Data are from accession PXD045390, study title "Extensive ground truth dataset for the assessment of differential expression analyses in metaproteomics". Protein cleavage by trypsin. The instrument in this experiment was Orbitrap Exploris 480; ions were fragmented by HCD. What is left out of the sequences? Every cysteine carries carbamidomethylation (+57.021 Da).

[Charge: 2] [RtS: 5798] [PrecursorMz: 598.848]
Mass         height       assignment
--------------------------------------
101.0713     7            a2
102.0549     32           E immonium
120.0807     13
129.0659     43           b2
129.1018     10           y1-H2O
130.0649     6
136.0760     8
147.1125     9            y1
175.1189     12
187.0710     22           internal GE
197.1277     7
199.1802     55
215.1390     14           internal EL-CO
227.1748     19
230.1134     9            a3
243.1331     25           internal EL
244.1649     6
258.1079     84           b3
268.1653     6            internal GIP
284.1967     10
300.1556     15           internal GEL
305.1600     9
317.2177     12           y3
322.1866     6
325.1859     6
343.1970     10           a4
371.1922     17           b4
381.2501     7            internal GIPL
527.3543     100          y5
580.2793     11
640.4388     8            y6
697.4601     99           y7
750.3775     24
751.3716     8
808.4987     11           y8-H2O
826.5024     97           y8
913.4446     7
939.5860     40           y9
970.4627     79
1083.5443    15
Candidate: AGELEGIPLGIK (confidence 0.99)
Molecular formula: C54H93N13O17
Calculated monoisotopic mass: 1195.6812 Da
Matched intensity: 69%
Bonds covered: 8 of 11
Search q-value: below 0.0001
Apparently also in the isolation window: ILGYGLEEFR, charge 2, m/z 598.82; its peaks: 175.1189 y1, 227.1748 b2, 284.1967 b3, 322.1866 y2, 750.3775 y6, 913.4446 y7, 970.4627 y8, 1083.5443 y9